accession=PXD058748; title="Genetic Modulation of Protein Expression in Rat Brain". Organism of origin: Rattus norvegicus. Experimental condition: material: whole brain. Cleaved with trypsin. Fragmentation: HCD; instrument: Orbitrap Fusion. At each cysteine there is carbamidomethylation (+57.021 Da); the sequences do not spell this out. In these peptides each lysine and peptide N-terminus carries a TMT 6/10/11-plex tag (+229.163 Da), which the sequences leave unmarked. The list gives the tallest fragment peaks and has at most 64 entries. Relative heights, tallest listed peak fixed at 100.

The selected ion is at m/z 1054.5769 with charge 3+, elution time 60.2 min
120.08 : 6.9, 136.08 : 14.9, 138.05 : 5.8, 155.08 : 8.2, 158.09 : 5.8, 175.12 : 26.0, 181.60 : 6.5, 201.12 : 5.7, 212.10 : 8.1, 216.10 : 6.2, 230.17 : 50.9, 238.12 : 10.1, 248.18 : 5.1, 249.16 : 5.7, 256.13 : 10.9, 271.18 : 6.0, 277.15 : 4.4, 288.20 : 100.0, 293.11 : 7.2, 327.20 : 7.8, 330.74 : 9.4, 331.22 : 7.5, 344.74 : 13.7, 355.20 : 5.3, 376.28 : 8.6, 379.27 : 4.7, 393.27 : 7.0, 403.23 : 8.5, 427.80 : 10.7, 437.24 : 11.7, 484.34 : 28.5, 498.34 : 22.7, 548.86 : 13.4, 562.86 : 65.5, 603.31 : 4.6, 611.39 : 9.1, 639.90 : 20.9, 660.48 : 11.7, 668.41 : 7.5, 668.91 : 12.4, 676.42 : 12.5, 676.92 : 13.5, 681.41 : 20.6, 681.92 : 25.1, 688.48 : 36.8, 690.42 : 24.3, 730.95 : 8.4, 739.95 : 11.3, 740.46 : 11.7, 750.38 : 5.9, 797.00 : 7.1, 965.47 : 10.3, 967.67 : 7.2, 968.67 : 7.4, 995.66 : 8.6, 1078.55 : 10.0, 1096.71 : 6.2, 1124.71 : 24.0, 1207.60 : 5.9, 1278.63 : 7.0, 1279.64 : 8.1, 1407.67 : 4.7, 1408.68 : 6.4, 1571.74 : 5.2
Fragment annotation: 120.08 imm. F; 136.08 imm. Y; 155.08 internal-PG; 158.09 y1-NH3; 175.12 y1; 201.12 internal-TV; 216.10 internal-SQ; 230.17 intact tag; 238.12 internal-PGT-H2O; 249.16 internal-LY-CO; 256.13 internal-PGT; 271.18 y2-NH3; 277.15 internal-LY; 288.20 y2; 293.11 internal-YE; 331.22 b1; 344.74 b2 2+; 355.20 internal-PGTV; 393.27 b3 2+; 403.23 y3; 437.24 internal-PPLE; 498.34 b5 2+; 562.86 b6 2+; 603.31 y5; 611.39 b7 2+; 639.90 b8 2+; 660.48 a2; 681.41 b9-H2O 2+; 681.92 b9-H2O 2+ M+1; 688.48 b2; 690.42 b9 2+; 730.95 b10-H2O 2+; 739.95 b10 2+; 740.46 b10 2+ M+1; 750.38 y6; 965.47 y8; 967.67 a5; 968.67 a5 M+1; 995.66 b5; 1078.55 y9; 1096.71 a6; 1124.71 b6; 1207.60 y10; 1278.63 y11; 1279.64 y11 M+1; 1407.67 y12; 1408.68 y12 M+1
Candidate: TKPPLEPGTVLYEAELSQFAEDIR
Match confidence: confident, 99%
Not ruled out: none in contention
Modified residues: only the fixed ones; Chemical formula: C138[13C]8H231N31[15N]2O44; Calculated monoisotopic mass: 3160.7062 Da; Precursor mass error: +0.9 ppm; Explained intensity: 81%; Bond coverage: 19 of 23; Source protein: Protein Niban 1 (Niban1, Q9ESN0); Location: 61-84; Organism: Rattus norvegicus